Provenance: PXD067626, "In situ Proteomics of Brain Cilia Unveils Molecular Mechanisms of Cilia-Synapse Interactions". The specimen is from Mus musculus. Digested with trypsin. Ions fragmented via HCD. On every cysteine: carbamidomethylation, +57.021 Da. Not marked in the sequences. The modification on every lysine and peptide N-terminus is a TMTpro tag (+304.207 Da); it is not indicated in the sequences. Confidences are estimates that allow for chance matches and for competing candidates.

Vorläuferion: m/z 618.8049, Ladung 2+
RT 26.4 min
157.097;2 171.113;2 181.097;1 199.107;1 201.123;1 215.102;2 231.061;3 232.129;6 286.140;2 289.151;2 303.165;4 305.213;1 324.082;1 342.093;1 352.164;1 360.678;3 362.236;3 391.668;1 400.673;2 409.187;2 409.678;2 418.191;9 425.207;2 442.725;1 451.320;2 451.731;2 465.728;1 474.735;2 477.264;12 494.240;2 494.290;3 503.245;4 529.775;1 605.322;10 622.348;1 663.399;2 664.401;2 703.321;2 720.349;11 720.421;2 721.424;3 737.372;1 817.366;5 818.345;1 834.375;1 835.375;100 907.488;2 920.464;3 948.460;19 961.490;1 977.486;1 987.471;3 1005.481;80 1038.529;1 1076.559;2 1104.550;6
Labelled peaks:
int(GV)	157.097
int(LG)	171.113
y2-NH3	215.102
int(DD)	231.061
y2	232.129
int(DLG)	286.140
y3	289.151
cleaved tag	305.213
b1	362.236
b2	477.264
b3	605.322
b4-NH3	703.321
b4	720.349
b5-H2O	817.366
b5-NH3	818.345
b5	835.375
a6	920.464
b6	948.460
a7	977.486
b7-H2O	987.471
b7	1005.481
a8	1076.559
b8	1104.550
Shortlist:
#1 GDQDDLGVN - 0.99
Formula: C44[13C]7H82N12[15N]2O21
Theoretical neutral mass: 1235.5955 Da
Source protein: Chondroitin sulfate proteoglycan 5 (Cspg5, Q71M36)
Termini: one end was not made by the enzyme
Order taken from the database: none